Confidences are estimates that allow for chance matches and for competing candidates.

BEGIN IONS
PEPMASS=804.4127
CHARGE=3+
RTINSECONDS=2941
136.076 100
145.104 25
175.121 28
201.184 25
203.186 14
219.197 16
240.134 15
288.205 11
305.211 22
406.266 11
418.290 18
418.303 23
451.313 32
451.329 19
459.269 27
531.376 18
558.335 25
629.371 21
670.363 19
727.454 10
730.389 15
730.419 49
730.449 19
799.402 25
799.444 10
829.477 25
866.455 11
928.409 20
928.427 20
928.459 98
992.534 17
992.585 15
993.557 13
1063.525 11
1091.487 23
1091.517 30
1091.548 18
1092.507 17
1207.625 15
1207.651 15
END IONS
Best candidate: [+304.2054]-TTYEEYLGSAYVTAVGNLR
Confidence: confident
Mods: an iTRAQ 8-plex tag on the N-terminus
Calculated monoisotopic mass: 2410.2323 Da
Mass error: -6.6 ppm
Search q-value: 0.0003
Source protein: Lactotransferrin (LTF, A0ABI7ZHK1)
Taxon: Felis catus
Order not fixed by the main ion series: T2-Y3, G8-A10, G16-N17
Marked peaks: [(136.076, "imm. Y"), (928.459, "b5"), (730.419, "y7"), (1091.517, "b6"), (175.121, "y1"), (459.269, "y4"), (829.477, "y8"), (558.335, "y5"), (799.402, "b4"), (305.211, "tag ion"), (629.371, "y6"), (670.363, "b3"), (992.534, "y9"), (1207.651, "y12"), (288.205, "y2"), (1063.525, "a6"), (406.266, "b1")]

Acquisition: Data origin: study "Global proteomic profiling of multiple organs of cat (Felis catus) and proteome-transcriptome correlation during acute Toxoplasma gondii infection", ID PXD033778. Sampled organism(s): Felis catus. Recorded for this sample: time: 7 days post-infection. Proteins were digested with trypsin. The spectra were recorded on TripleTOF 5600.